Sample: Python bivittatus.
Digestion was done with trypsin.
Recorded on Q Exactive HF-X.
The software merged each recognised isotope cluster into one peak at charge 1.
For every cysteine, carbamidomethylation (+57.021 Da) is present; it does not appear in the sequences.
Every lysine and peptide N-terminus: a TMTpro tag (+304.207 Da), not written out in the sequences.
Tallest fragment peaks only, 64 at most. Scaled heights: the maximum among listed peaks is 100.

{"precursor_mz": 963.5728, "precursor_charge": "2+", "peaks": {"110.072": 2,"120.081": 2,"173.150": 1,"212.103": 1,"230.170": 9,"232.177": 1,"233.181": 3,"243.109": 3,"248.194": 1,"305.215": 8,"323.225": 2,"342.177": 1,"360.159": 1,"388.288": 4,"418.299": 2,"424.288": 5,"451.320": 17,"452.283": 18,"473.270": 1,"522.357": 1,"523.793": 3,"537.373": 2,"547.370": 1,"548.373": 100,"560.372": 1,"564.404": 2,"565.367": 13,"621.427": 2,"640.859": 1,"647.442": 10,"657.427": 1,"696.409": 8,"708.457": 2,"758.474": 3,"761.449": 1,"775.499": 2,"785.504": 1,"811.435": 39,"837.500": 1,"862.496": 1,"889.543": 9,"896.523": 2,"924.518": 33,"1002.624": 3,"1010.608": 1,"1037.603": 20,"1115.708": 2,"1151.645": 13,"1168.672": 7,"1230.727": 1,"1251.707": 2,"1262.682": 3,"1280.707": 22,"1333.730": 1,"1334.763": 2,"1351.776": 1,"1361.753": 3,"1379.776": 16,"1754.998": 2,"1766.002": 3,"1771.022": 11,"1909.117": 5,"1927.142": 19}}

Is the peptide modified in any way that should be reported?
None.

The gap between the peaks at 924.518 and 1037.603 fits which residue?
The distance between the peaks is 113.085, which fits the residue mass of leucine or isoleucine (L/I), 113.084.

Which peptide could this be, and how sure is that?
FLMDLINQVPK
ID confidence: very high

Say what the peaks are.
548.373 is y2; 811.435 is b4; 924.518 is b5; 1037.603 is b6; 452.283 is b1; 451.320 is y1; 565.367 is b2; 1151.645 is b7; 647.442 is y3; 889.543 is y5; 696.409 is b3; 305.215 is whole tag; 424.288 is a1; 243.109 is internal NQ; 1002.624 is y6; 758.474 is y4-NH3; 1262.682 is b8-NH3; 120.081 is immonium F; 1115.708 is y7; 896.523 is a5; 775.499 is y4; 537.373 is a2; 360.159 is internal LMD; 342.177 is internal NQV

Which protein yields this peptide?
Eukaryotic translation initiation factor 3 subunit F (EIF3F, A0A9F2WH45), residues 279 to 289.